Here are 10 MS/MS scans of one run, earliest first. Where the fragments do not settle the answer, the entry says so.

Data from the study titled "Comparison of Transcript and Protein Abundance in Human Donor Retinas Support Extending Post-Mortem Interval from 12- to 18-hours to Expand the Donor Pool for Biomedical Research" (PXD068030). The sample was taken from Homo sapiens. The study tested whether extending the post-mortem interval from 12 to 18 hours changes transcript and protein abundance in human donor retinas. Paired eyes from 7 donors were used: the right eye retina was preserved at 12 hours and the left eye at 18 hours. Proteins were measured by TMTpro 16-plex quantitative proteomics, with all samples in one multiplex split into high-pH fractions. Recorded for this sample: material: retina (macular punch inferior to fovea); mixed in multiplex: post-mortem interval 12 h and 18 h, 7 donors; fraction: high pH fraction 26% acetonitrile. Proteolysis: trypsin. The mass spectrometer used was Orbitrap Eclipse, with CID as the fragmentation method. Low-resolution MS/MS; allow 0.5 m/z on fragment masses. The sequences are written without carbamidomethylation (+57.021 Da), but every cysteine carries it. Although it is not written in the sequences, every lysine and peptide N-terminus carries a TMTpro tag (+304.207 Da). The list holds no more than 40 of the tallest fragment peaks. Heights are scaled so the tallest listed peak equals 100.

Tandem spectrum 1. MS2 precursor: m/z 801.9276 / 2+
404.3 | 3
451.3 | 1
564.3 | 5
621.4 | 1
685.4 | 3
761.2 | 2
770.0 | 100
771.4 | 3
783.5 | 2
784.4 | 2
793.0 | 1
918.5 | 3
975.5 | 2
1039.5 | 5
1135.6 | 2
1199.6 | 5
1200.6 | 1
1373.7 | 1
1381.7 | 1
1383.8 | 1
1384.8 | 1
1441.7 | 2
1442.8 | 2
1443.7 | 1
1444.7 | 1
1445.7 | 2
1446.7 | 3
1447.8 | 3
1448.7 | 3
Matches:
  VCPQESM[Oxidation]K, 0.90
PTMs: oxidation on M7; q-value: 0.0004
Interpreted peaks: {"1039.5": "y6", "564.3": "b2", "1199.6": "y7", "404.3": "b1", "685.4": "y3", "771.4": "b4-18", "918.5": "b5", "1135.6": "b7-17", "451.3": "y1", "1200.6": "y7 isotope"}

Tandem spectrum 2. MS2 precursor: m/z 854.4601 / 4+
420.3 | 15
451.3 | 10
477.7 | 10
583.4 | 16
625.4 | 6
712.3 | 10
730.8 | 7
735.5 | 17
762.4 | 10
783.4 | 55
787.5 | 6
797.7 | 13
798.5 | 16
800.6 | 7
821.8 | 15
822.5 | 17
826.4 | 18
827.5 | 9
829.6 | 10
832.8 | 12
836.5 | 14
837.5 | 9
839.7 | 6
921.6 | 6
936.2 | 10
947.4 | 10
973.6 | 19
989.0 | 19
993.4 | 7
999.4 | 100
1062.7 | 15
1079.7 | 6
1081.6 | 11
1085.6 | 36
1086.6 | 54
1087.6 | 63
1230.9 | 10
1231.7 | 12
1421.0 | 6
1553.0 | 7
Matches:
  DPVQCSRDVVICPDASLEDAKK, 0.90
PTMs: only the fixed ones; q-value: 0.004
Interpreted peaks: {"999.4": "y21^3", "989.0": "b21^3", "973.6": "b14^2 or b6-18", "735.5": "y8^2", "420.3": "b1", "477.7": "y3^2", "1230.9": "b19^2", "451.3": "y1", "993.4": "y21-18^3", "730.8": "b10^2", "921.6": "y11^2", "787.5": "b11^2"}

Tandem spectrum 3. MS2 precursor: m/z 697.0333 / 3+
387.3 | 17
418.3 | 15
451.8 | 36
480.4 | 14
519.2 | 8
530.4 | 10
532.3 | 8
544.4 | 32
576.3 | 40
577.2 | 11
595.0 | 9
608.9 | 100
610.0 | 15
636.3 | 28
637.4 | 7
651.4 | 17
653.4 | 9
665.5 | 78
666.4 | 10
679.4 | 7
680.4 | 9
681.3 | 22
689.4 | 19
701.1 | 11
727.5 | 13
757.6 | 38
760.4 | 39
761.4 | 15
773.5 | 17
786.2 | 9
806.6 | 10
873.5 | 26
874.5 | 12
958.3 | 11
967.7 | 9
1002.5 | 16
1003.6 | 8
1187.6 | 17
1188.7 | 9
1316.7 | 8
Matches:
  MTVHEGQELALGCLAR, 0.99
PTMs: only the fixed ones; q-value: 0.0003
Interpreted peaks: {"608.9": "b8^2", "665.5": "b9^2", "576.3": "y5", "760.4": "y7", "757.6": "b11^2", "451.8": "b5^2", "544.4": "b7^2", "636.3": "b3", "873.5": "y8", "689.4": "y6", "1187.6": "y11", "387.3": "b4^2", "773.5": "b4", "1002.5": "y9", "761.4": "y7 isotope", "480.4": "b6^2", "727.5": "y13^2", "874.5": "y8 isotope", "577.2": "y5 isotope", "701.1": "b10^2", "958.3": "b15^2", "1188.7": "y11 isotope", "786.2": "b12^2", "1003.6": "y9 isotope", "519.2": "y4", "1316.7": "y12", "637.4": "b3 isotope"}

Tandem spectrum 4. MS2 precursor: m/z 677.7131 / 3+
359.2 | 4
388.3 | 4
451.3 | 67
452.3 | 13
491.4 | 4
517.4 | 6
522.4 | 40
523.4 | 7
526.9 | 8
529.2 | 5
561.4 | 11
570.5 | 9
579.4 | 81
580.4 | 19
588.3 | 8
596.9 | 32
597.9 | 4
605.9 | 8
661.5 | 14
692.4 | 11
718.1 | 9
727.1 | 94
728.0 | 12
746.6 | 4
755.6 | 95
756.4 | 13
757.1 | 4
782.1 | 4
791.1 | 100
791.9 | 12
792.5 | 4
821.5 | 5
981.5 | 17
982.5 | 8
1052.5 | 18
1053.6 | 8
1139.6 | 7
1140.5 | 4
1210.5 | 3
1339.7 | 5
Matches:
  SNLPEYTTEIAGK, 0.70
  SNLPEYTTEIGAK, 0.15
Two adjacent residues could be the other way round.
Interpreted peaks (first sequence): {"791.1": "b12^2", "727.1": "b10^2", "579.4": "y3", "451.3": "y1", "596.9": "b8-18^2", "580.4": "y3 isotope", "661.5": "b9-18^2", "452.3": "y1 isotope", "561.4": "y3-18", "692.4": "y4", "718.1": "b10-18^2", "605.9": "b8^2", "821.5": "y5", "1339.7": "b9", "491.4": "y2-17", "782.1": "b12-18^2", "1210.5": "b8"}

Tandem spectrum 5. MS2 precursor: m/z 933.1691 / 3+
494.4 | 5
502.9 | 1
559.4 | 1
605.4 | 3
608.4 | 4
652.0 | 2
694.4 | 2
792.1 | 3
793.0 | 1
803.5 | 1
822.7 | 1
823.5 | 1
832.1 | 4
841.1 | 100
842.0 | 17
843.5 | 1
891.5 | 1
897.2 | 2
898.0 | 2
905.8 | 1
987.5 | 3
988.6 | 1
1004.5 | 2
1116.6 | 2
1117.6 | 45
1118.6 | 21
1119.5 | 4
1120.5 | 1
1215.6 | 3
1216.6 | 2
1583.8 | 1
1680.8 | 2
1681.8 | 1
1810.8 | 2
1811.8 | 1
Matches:
  EEPSSGLLPPPSSPMPSPTPGK, 0.90
PTMs: only the fixed ones; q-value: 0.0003
Interpreted peaks: {"841.1": "y14^2", "1117.6": "b8", "494.4": "y7^2", "608.4": "y9^2", "1215.6": "y9", "987.5": "y7", "605.4": "y3", "792.1": "b13^2", "1810.8": "b15", "1004.5": "b7", "1216.6": "y9 isotope", "1680.8": "y14", "803.5": "y5", "988.6": "y7 isotope", "1583.8": "y13", "1681.8": "y14 isotope", "1811.8": "b15 isotope"}

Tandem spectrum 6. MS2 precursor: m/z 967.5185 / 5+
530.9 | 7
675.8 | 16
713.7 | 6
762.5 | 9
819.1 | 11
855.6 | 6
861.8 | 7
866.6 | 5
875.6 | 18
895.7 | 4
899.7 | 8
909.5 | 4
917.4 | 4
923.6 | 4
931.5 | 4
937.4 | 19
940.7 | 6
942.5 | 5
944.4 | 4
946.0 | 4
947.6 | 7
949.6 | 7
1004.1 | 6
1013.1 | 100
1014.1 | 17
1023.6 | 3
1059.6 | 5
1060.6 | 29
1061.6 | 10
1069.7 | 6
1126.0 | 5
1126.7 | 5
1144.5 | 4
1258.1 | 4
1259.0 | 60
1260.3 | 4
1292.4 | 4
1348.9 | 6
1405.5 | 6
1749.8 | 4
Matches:
  IQQDTGIPEEDQELLQEAGLALIPDKPATQCISDGK, 0.90
PTMs: only the fixed ones; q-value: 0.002
Interpreted peaks: {"1013.1": "y13^2", "1259.0": "y29^3", "1060.6": "b7", "1061.6": "b7 isotope", "947.6": "b6", "1348.9": "b22^2", "1405.5": "b23^2", "1069.7": "y14^2", "1126.0": "y15^2", "1292.4": "b21^2"}

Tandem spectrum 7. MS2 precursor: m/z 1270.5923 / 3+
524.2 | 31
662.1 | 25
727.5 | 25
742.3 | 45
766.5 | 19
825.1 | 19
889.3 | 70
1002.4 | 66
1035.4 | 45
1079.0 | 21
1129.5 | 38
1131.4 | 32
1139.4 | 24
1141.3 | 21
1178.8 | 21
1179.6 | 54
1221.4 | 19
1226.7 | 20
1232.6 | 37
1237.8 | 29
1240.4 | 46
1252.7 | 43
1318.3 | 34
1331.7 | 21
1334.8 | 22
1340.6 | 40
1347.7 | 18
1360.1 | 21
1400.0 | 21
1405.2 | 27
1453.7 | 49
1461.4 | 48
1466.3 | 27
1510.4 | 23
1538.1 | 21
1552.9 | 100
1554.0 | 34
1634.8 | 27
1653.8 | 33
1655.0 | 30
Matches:
  SNLFEDATSALVTGQSYENM[Oxidation]VTEIM[Oxidation]SMGYER, 0.75
  SNLFEDATSALVTGQSYENM[Oxidation]VTEIMSM[Oxidation]GYER, 0.15
The peaks do not settle the modification site.
Interpreted peaks (first sequence): {"1552.9": "b12", "889.3": "y7", "1002.4": "y8", "1453.7": "b11", "1461.4": "b24^2", "1240.4": "b20^2", "742.3": "y6", "1340.6": "b10", "1129.5": "y19^2", "1232.6": "y10", "1554.0": "b12 isotope", "1653.8": "b13", "1131.4": "y9", "524.2": "y4", "1655.0": "b13 isotope", "1634.8": "b27-18^2", "727.5": "b11^2", "1079.0": "y18^2", "1178.8": "y20^2", "1226.7": "y21-18^2", "766.5": "b4"}

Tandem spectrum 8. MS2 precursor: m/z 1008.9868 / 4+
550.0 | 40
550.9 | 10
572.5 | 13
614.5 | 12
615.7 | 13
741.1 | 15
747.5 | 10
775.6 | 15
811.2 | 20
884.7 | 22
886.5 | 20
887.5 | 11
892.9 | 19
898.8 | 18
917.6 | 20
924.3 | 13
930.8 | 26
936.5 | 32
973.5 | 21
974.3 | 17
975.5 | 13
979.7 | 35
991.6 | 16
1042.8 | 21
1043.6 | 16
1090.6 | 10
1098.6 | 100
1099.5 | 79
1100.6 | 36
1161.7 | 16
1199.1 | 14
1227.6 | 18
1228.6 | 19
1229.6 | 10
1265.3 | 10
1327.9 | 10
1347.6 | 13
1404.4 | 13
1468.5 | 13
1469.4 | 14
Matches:
  WLQSQTLSMTSAESQTSEMDFLEPDPEMQLLR, 0.60
  something else, 0.40
Interpreted peaks: {"1098.6": "y9", "1099.5": "y9 isotope", "550.0": "y9^2", "884.7": "b13^2", "1042.8": "b16^2", "886.5": "y7", "1227.6": "y10", "1161.7": "b7", "741.1": "b10^2", "1347.6": "b21^2", "1468.5": "b23^2", "614.5": "y10^2", "887.5": "y7 isotope", "1327.9": "y23^2"}

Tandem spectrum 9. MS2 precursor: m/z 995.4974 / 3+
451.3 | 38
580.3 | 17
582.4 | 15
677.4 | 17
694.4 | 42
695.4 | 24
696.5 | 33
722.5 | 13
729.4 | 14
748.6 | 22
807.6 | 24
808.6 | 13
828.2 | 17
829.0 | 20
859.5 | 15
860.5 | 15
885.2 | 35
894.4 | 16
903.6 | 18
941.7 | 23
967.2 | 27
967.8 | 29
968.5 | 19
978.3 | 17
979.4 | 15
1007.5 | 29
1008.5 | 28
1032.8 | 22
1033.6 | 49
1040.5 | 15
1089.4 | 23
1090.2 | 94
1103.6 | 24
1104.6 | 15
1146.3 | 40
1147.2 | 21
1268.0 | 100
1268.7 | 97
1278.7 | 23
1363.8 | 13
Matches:
  VFLDDLPEDFSDALDEYNMK, 0.90
PTMs: only the fixed ones; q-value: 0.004
Interpreted peaks: {"1268.0": "b19^2", "451.3": "y1", "885.2": "b13^2", "696.5": "y3", "1007.5": "b6", "1103.6": "y6", "941.7": "b14^2", "748.6": "b10^2", "894.4": "b5", "859.5": "y4", "582.4": "y2"}

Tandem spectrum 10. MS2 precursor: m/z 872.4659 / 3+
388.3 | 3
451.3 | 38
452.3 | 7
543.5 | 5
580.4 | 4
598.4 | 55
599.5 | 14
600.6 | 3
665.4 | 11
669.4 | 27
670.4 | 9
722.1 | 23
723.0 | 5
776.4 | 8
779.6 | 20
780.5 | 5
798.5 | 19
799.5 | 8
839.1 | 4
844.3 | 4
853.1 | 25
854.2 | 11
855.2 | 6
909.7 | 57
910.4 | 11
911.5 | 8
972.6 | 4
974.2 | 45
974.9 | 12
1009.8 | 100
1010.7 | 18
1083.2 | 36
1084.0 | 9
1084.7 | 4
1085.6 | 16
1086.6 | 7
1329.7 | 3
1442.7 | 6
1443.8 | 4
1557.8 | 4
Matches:
  NQDNPVIDEIDFLEAFK, 0.99
PTMs: only the fixed ones; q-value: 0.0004
Interpreted peaks: {"1009.8": "b15^2", "909.7": "b13^2", "598.4": "y2", "974.2": "b14^2", "451.3": "y1", "1083.2": "b16^2", "669.4": "y3", "853.1": "b12^2", "722.1": "b10^2", "779.6": "b11^2", "798.5": "y4", "1085.6": "b7", "599.5": "y2 isotope", "665.4": "b9^2", "670.4": "y3 isotope", "799.5": "y4 isotope", "776.4": "b4", "1086.6": "b7 isotope", "452.3": "y1 isotope", "1442.7": "b10", "543.5": "b7^2", "972.6": "b6", "580.4": "y2-18", "1557.8": "b11", "1443.8": "b10 isotope", "1329.7": "b9"}